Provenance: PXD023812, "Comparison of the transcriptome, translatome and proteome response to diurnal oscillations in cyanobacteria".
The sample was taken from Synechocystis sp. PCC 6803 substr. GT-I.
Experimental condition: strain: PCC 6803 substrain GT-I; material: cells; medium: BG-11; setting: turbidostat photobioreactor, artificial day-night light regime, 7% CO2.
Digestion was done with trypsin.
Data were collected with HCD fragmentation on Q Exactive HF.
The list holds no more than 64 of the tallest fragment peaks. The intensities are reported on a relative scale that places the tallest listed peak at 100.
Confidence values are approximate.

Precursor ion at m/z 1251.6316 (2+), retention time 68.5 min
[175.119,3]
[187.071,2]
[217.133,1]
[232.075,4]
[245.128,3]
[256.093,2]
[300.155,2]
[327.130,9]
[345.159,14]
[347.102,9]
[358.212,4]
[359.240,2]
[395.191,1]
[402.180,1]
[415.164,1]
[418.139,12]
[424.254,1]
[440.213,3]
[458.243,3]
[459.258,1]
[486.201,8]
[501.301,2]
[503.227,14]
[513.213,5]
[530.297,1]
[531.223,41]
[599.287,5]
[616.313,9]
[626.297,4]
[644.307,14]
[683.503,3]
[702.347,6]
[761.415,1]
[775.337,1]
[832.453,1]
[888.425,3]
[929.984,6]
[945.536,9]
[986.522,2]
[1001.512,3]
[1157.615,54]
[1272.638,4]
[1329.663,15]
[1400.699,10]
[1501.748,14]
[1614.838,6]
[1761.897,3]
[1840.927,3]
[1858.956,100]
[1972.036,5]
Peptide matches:
* GEC[Carbamidomethyl]ALIPFLTAGDPDLATTAEALR - near certain, 99%
Matched intensity: 90%; Cleavages seen: 17 of 23; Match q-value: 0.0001; Protein match: Tryptophan synthase alpha chain (trpA, P77960); Position in protein: 15-38; Organism: Synechocystis sp.; Stretches of unproven order: G1-E2, P14-D15, T18-E21, A22-L23
Peak assignments:
- 1858.956: y18
- 1157.615: y11
- 531.223: b5
- 1329.663: y13
- 1501.748: y15
- 644.307: b6
- 345.159: internal C[Carbamidomethyl]AL
- 503.227: a5
- 418.139: b4
- 1400.699: y14
- 945.536: y9
- 347.102: b3
- 616.313: a6
- 929.984: y18++
- 1614.838: y16
- 1972.036: y19
- 513.213: b5-H2O
- 358.212: internal IPF
- 232.075: internal C[Carbamidomethyl]A
- 626.297: b6-H2O
- 1272.638: y12
- 245.128: internal PF
- 1761.897: y17
- 888.425: b8
- 458.243: internal C[Carbamidomethyl]ALI
- 1840.927: y18-H2O
- 175.119: y1
- 1001.512: b9
- 300.155: internal DLA
- 359.240: y3
- 986.522: y19++
- 187.071: b2
- 217.133: internal PF-CO
- 530.297: internal PFLTA
- 832.453: y8
- 459.258: internal PFLT
- 761.415: y7